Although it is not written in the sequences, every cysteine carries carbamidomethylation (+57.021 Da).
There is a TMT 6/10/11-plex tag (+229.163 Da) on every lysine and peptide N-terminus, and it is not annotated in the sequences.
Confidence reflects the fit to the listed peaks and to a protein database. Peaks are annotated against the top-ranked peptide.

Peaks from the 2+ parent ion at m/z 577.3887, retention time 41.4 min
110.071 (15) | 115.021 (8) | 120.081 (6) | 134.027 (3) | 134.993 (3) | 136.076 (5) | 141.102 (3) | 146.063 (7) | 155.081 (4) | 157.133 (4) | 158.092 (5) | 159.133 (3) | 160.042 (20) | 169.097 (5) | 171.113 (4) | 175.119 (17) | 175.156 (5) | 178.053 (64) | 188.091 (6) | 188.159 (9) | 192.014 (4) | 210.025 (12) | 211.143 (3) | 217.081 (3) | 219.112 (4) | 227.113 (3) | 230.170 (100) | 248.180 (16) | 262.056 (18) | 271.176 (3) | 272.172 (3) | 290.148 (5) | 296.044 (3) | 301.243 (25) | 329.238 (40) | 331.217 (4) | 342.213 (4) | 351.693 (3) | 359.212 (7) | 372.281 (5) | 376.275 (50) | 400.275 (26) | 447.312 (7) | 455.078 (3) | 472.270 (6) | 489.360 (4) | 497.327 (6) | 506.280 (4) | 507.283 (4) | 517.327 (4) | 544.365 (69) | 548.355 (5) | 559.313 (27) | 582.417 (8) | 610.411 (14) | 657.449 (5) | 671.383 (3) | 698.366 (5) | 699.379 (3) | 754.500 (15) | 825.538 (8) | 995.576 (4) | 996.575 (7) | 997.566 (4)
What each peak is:
| m/z | ion |
|---|---|
| 376.275 | y1 +K |
| 447.312 | y2 +A |
| 544.365 | y3 +P |
| 657.449 | y4 +I |
| 754.500 | y5 +P |
| 825.538 | y6 +A |
| 329.238 | b1 +V |
| 400.275 | b2 +A |
| 497.327 | b3 +P |
| 610.411 | b4 +I |
| 301.243 | a1 |
| 372.281 | a2 |
| 582.417 | a4 |
| 230.170 | tag ion |
Best candidate: VAPIPAK - 99%
Theoretical neutral mass: 1152.7636 Da; Matched intensity: 50%; Backbone bonds with an ion: 6 of 6; Observed mass: 1152.763 Da

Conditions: Enzyme: trypsin.